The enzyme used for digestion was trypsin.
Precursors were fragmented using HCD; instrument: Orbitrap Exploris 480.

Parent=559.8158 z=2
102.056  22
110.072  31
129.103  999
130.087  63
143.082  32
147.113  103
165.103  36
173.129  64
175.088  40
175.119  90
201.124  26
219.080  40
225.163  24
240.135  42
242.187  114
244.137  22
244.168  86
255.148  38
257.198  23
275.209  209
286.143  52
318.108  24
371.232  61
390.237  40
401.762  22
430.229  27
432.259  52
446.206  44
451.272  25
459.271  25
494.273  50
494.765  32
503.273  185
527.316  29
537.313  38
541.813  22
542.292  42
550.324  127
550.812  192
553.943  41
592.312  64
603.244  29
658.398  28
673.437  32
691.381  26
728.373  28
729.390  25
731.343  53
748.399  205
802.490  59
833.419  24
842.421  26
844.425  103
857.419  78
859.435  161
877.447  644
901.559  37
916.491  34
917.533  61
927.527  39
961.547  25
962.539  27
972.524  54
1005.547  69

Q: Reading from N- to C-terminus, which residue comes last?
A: K (lysine).

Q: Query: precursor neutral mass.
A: M = (m/z − 1.00728) × 2 = 1117.617 Da.

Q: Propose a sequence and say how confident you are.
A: LKEGVW(ox)DKK
Confidence: 0.90

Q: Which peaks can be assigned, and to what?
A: y1-18 = 129.10; y7 = 877.45; y2 = 275.21; y6 = 748.40; prec-18^2 = 550.81; y8^2 = 503.27; y7-18 = 859.44; b2 = 242.19; y1 = 147.11; b7 = 844.43; y8 = 1005.55; y4 = 592.31; y1-17 = 130.09; b3 = 371.23; b8 = 972.52; internal EGV = 286.14; y8-18^2 = 494.27; internal W(ox)DK = 446.21; y3 = 390.24; y8-17^2 = 494.77; b5 = 527.32; y5 = 691.38; b6 = 729.39; internal W(ox)D = 318.11; b2-17 = 225.16; y2-18 = 257.20; Imm-E = 102.06

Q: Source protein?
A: D-3-phosphoglycerate dehydrogenase (GFC01_12310, A0A6N7ISH2, Desulfofundulus thermobenzoicus), residues 124 to 132; number of other genes with the same peptide: 1.

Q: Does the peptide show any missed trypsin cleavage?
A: Missed sites: 2, after K2 and K8.

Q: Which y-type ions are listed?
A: y1, y2, y3, y4, y5, y6, y7 and y8.

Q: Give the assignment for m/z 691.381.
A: m/z 691.381 is due to y5, that is, the last 5 residues (VWDKK), charge 1+.